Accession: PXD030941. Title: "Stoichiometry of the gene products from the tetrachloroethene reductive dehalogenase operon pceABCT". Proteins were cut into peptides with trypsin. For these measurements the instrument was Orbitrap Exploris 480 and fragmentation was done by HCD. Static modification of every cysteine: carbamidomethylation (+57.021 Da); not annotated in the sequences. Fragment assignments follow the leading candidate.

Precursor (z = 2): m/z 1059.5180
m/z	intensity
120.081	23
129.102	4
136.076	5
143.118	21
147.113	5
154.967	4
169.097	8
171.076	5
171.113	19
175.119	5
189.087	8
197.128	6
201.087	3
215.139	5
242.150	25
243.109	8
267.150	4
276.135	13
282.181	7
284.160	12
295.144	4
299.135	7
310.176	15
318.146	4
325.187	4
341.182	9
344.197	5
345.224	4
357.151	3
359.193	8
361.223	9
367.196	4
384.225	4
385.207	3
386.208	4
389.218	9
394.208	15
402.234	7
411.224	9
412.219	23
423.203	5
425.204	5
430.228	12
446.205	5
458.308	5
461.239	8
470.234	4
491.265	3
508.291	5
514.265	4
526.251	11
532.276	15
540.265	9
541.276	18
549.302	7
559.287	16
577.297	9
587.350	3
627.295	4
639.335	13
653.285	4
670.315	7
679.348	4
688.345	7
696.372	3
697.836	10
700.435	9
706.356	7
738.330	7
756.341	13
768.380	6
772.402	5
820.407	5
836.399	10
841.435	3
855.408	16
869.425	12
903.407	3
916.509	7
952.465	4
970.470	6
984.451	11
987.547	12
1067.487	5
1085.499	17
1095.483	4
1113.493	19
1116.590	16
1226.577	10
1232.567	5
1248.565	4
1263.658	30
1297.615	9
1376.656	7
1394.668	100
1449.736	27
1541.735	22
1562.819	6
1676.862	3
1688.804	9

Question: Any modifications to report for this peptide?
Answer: Nope.

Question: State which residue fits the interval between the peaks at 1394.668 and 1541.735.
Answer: The gap is 147.067, which matches phenylalanine (F), residue mass 147.068.

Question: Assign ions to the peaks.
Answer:
147.113	y1 +K
310.176	y2 +Y
425.204	y3 +D
526.251	y4 +T
639.335	y5 +L
768.380	y6 +E
855.408	y7 +S
984.451	y8 +E
1113.493	y9 +E
1226.577	y10 +I
1297.615	y11 +A
1394.668	y12 +P
697.836	y12^2
1541.735	y13 +F
1688.804	y14 +F
189.087	b2 +ST
359.193	b4 +LG
430.228	b5 +A
577.297	b6 +F
129.102	y1-H2O
1095.483	y9-H2O
1376.656	y12-H2O
836.399	y14-NH3^2
171.076	b2-H2O
284.160	b3-H2O
341.182	b4-H2O
412.219	b5-H2O
559.287	b6-H2O
706.356	b7-H2O
402.234	a5
549.302	a6
143.118	int. LG-CO
169.097	int. PA
171.113	int. LG
197.128	int. TL-H2O
215.139	int. TL
242.150	int. LGA
267.150	int. FF-CO
276.135	int. GAF
282.181	int. PAI
295.144	int. FF
389.218	int. LGAF
411.224	int. PAIE
423.203	int. GAFF
540.265	int. PAIEE
627.295	int. PAIEES
120.081	imm(F)
136.076	imm(Y)

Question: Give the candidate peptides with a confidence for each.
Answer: STLGAFFPAIEESELTDYK
ID confidence: very strong

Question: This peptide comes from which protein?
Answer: Citramalate synthase (GQ588_12945, A0A857DM06), residues 456 to 474.

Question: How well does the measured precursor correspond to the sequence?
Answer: Against the calculated m/z of 1059.5175, the error is +0.5 ppm.

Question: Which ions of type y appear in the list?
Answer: y1, y2, y3, y4, y5, y6, y7, y8, y9, y10, y11, y12, y13 and y14.